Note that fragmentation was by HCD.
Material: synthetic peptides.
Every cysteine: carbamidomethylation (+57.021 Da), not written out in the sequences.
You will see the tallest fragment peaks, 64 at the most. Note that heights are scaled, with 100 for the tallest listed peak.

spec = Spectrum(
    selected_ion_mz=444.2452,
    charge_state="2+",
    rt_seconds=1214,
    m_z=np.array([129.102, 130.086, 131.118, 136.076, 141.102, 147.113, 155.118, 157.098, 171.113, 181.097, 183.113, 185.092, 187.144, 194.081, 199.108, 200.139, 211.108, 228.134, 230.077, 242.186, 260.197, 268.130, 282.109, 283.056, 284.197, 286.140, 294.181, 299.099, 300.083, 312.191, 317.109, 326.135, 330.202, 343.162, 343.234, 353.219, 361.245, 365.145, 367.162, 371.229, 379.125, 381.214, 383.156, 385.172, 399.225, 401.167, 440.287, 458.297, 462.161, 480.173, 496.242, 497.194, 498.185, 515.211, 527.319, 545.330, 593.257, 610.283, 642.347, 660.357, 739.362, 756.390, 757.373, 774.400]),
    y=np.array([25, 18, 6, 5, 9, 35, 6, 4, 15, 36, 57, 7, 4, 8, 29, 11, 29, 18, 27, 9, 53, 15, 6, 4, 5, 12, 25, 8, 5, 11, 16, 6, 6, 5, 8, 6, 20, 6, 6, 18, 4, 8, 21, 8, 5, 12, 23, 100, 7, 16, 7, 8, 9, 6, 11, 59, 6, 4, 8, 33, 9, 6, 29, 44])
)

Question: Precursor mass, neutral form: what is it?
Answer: M = (m/z − 1.00728) × 2 = 886.476 Da.

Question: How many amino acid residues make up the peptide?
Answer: A total of 8 residues.

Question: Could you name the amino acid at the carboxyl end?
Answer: Lysine, symbol K.

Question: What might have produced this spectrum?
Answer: LNDSPTLK, 99%

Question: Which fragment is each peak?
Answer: 458.297 -> y4 | 545.330 -> y5 | 260.197 -> y2 | 774.400 -> y7 | 181.097 -> internal PT-H2O | 147.113 -> y1 | 660.357 -> y6 | 199.108 -> internal PT | 757.373 -> y7-NH3 | 211.108 -> b2-NH3 | 230.077 -> internal ND | 129.102 -> y1-H2O | 294.181 -> internal PTL-H2O | 440.287 -> y4-H2O | 361.245 -> y3 | 130.086 -> y1-NH3 | 228.134 -> b2 | 317.109 -> internal NDS | 171.113 -> internal PT-CO | 268.130 -> internal SPT-H2O | 286.140 -> internal SPT | 401.167 -> internal DSPT | 312.191 -> internal PTL | 527.319 -> y5-H2O | 200.139 -> a2 | 242.186 -> y2-H2O | 343.234 -> y3-H2O | 299.099 -> internal NDS-H2O | 642.347 -> y6-H2O | 185.092 -> internal SP | 326.135 -> b3-NH3 | 756.390 -> y7-H2O | 399.225 -> internal SPTL | 343.162 -> b3 | 157.098 -> internal SP-CO | 610.283 -> b6-H2O

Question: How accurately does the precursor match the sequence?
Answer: The m/z should be 444.2453 in theory, so the error is -0.2 ppm.

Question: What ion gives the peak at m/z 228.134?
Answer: The ion b2 gives the peak at m/z 228.134; it corresponds to the first 2 residues (LN), charge 1+.

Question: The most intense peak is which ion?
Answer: The ion y4 gives the peak at m/z 458.297; it corresponds to the last 4 residues (PTLK), charge 1+.